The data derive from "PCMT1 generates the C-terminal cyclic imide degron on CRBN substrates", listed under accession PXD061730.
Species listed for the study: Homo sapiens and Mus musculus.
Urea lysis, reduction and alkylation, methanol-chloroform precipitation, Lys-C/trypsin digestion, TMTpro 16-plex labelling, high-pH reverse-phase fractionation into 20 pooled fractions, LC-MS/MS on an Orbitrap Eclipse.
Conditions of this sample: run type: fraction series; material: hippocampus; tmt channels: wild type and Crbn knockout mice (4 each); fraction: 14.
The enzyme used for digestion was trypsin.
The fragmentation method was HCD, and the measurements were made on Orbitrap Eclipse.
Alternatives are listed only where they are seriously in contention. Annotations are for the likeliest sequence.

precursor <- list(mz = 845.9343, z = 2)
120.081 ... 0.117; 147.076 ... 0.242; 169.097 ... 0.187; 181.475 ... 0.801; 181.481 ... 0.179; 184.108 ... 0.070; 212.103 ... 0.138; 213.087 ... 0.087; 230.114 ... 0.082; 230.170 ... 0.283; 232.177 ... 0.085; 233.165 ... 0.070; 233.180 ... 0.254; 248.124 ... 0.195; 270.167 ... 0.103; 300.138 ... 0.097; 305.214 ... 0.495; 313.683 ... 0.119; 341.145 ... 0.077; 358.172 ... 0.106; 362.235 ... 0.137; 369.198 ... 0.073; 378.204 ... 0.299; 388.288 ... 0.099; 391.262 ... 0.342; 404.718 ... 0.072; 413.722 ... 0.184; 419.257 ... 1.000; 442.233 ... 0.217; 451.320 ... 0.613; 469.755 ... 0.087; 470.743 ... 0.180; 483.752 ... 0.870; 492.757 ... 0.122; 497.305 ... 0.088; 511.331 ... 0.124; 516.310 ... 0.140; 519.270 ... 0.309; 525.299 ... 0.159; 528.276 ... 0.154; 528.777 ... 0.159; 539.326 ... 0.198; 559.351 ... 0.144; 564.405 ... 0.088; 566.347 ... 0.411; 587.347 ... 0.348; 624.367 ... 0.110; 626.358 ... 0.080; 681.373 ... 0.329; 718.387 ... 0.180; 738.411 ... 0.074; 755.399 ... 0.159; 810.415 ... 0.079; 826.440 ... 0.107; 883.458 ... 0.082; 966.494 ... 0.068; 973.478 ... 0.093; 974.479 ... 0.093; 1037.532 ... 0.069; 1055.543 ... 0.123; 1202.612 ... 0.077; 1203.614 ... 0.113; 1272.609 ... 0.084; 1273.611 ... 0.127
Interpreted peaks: PAM internal = 300.14, whole tag = 305.21, a1 = 391.26, b1 = 419.26, y1 = 451.32, b2 = 516.31, a3 = 559.35, y2 = 566.35, b3 = 587.35, y3 = 681.37, b4 = 718.39, y4 = 810.42, y5 = 973.48, y5 M+1 = 974.48, y8 = 1272.61, y8 M+1 = 1273.61
Proposed peptide: (tmtpro)-NPAMYEN(deam)DK(tmtpro)
Conf.: 0.99
Modified residues: a TMTpro tag on the N-terminus, deamidation on N7 and a TMTpro tag on K9
Monoisotopic mass: 1689.8529 Da
Precursor mass error: +0.7 ppm
Share of listed intensity explained: 37%
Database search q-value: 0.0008
From protein: Cytochrome b-c1 complex subunit 8 (Uqcrq, Q9CQ69)
Precursor neutral mass: 1689.854 Da
Residues whose order the peaks leave open: none